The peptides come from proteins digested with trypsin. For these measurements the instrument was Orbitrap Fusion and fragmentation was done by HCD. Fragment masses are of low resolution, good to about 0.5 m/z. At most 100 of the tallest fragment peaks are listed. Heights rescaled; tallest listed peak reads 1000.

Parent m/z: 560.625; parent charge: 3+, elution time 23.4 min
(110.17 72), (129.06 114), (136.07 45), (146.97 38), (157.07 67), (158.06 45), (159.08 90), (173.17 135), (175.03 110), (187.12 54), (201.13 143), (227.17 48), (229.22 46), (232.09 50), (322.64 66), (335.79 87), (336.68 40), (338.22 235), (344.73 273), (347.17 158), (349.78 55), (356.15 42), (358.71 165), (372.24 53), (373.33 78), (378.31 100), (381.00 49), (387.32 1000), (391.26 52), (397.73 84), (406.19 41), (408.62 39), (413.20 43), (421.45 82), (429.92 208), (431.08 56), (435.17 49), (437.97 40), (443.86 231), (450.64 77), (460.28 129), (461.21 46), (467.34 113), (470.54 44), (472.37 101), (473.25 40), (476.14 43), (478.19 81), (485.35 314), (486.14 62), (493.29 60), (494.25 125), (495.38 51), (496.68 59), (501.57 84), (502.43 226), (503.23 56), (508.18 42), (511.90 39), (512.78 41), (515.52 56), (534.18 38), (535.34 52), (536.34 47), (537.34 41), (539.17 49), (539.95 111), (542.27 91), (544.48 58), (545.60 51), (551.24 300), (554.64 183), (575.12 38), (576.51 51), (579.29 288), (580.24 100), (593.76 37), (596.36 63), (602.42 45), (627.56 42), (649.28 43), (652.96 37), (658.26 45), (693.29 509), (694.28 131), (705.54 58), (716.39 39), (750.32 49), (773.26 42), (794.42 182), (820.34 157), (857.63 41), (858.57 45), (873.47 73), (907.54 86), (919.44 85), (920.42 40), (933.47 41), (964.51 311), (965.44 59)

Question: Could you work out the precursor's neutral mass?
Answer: The calculation (m/z − 1.00728) × 3 returns 1678.853 Da.

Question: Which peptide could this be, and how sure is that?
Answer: RHLATHGLTPEEYR (firm, 99%)

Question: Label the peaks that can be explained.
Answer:
387.32 → b7++
693.29 → y5
485.35 → b9-H2O++
964.51 → y8
579.29 → b5 or y4-NH3
338.22 → y2
443.86 → b8++
794.42 → y6
358.71 → b6++
347.17 → y5++
694.28 → y5 isotope
460.28 → b4-H2O
494.25 → b9++
129.06 → a1
467.34 → y3
175.03 → y1
378.31 → b7-H2O++
907.54 → y7
397.73 → y6++
478.19 → b4
110.17 → immonium H
596.36 → y4
965.44 → y8 isotope
136.07 → immonium Y
716.39 → b6

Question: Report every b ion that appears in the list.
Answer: b4, b6, b7, b8 and b9.